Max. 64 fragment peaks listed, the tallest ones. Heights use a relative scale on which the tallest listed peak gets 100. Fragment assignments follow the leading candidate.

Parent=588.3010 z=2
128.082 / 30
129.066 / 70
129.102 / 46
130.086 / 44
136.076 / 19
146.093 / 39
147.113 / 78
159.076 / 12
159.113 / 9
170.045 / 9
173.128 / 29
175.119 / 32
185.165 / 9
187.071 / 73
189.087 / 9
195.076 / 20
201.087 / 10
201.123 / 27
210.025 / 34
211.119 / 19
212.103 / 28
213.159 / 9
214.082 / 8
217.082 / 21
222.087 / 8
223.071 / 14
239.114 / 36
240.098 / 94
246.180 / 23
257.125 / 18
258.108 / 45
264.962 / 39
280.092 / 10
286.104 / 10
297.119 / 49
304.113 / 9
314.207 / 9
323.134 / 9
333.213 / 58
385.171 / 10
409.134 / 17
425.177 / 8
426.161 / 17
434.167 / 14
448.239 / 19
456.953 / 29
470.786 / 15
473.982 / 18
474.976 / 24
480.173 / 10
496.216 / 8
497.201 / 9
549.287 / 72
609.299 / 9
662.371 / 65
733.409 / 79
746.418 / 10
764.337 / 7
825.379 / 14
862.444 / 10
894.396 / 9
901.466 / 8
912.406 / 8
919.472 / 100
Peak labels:
129.102 → y1-H2O
130.086 → y1-NH3
147.113 → y1
159.076 → int. GE-CO
187.071 → int. GE
189.087 → int. TD-CO
201.087 → int. EA
217.082 → int. TD
239.114 → b2-H2O
240.098 → b2-NH3
246.180 → y2
257.125 → b2
258.108 → int. GEA
286.104 → int. TDS-H2O
297.119 → b3-NH3
304.113 → int. TDS
333.213 → y3
425.177 → b4-H2O
426.161 → b4-NH3
448.239 → y4
496.216 → b5-H2O
497.201 → b5-NH3
549.287 → y5
609.299 → b6-H2O
662.371 → y6
733.409 → y7
825.379 → b8-H2O
862.444 → y8
901.466 → y9-H2O
912.406 → b9-H2O
919.472 → y9
First choice: QQGEALTDSVK
Posterior probability: 99%
Next best: -
Mods: none | Formula: C48H82N14O20 | Monoisotopic mass: 1174.5830 Da | Matched intensity: 62% | Bonds covered: 9 of 10 | Precursor neutral mass: 1174.587 Da

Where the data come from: The specimen is from Synechococcus elongatus PCC 7942 = FACHB-805. Conditions of this sample: strain: PCC 7942; material: cells; genotype: sucrose export strain (CscB-SPS); extract: streptavidin-enriched biotinylated proteins; comparison: RpaA-APEX2 bait versus parent strain without fusion. The digest was prepared with trypsin. Instrument for these spectra: Q Exactive. Note that fragments of known charge are reported as if singly charged.